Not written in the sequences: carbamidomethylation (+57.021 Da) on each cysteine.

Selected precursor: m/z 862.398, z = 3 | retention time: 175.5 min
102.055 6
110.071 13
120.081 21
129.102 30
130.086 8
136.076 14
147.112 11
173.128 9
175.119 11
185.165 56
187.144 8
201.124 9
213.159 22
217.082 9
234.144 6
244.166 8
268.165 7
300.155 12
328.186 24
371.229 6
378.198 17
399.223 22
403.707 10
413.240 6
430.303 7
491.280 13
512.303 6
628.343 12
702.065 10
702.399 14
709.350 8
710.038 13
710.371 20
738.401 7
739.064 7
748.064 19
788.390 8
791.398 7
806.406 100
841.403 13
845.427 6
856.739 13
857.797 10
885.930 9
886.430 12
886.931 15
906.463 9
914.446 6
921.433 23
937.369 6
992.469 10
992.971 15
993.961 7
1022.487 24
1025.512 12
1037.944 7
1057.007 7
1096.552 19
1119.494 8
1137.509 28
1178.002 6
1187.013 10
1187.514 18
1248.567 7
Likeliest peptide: LVDAICDKMSDSLDTDPSMLGSSK (confidence 99%)
Mods: only the fixed ones | Molecular formula: C105H177N27O42S3 | Intensity explained: 57% | Cleavages seen: 14 of 23 | Observed mass: 2584.172 Da | Order taken from the database: L1-V2, C6-D11, S12-L13, S18-M19, G21-S22
Fragment assignments:
102.055 6 n/a
110.071 13 n/a
120.081 21 n/a
129.102 30 y1-H2O
130.086 8 y1-NH3
136.076 14 n/a
147.112 11 y1
173.128 9 internal-SL-CO
175.119 11 n/a
185.165 56 a2
187.144 8 n/a
201.124 9 internal-SL
213.159 22 b2
217.082 9 internal-DT
234.144 6 y2
244.166 8 n/a
268.165 7 n/a
300.155 12 internal-DAI
328.186 24 b3
371.229 6 a4
378.198 17 y4
399.223 22 b4
403.707 10 y8^2
413.240 6 n/a
430.303 7 n/a
491.280 13 y5
512.303 6 b5
628.343 12 n/a
702.065 10 n/a
702.399 14 n/a
709.350 8 y7
710.038 13 n/a
710.371 20 n/a
738.401 7 n/a
739.064 7 n/a
748.064 19 n/a
788.390 8 y8-H2O
791.398 7 n/a
806.406 100 y8
841.403 13 n/a
845.427 6 n/a
856.739 13 n/a
857.797 10 n/a
885.930 9 n/a
886.430 12 n/a
886.931 15 n/a
906.463 9 n/a
914.446 6 n/a
921.433 23 y9
937.369 6 n/a
992.469 10 n/a
992.971 15 n/a
993.961 7 n/a
1022.487 24 y10
1025.512 12 n/a
1037.944 7 n/a
1057.007 7 n/a
1096.552 19 n/a
1119.494 8 y11-H2O
1137.509 28 y11
1178.002 6 y22-H2O^2
1187.013 10 y22^2
1187.514 18 y22^2+i
1248.567 7 b11

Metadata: The sample originates from Homo sapiens. Sample conditions: material: cell line; strain: OVCA433. enzyme=trypsin. The data were collected using HCD fragmentation.